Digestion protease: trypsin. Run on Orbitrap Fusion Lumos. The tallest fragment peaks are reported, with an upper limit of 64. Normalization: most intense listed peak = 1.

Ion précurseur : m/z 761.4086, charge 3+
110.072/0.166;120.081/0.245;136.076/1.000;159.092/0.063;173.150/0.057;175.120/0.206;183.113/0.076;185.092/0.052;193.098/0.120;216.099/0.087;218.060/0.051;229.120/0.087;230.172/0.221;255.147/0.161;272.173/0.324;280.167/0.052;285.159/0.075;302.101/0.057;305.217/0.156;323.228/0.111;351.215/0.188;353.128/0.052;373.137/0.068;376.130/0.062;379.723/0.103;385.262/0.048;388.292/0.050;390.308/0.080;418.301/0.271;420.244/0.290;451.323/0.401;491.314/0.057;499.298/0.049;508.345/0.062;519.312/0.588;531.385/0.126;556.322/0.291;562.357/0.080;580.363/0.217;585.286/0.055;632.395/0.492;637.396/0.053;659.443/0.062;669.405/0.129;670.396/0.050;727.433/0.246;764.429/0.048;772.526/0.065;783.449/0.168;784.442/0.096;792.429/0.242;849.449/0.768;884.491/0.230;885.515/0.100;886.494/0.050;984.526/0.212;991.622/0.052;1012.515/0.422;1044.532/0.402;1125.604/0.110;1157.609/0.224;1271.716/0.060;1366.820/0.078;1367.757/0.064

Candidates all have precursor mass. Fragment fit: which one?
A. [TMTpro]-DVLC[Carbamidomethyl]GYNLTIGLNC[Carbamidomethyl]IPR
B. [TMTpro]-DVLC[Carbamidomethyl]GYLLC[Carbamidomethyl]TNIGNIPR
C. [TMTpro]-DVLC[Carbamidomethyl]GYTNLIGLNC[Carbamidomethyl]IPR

B

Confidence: near certain
What each peak is: 136.076 imm(Y), 175.120 y1, 216.099 internal TN, 218.060 internal C[Carbamidomethyl]G, 255.147 y2-NH3, 272.173 y2, 285.159 internal NIG, 305.217 cleaved tag, 376.130 internal C[Carbamidomethyl]TN, 385.262 y3, 420.244 b1, 491.314 a2, 499.298 y4, 519.312 b2, 556.322 y5, 632.395 b3, 669.405 y6, 764.429 a4, 783.449 y7, 792.429 b4, 849.449 b5, 884.491 y8, 1012.515 b6, 1044.532 y9, 1125.604 b7, 1157.609 y10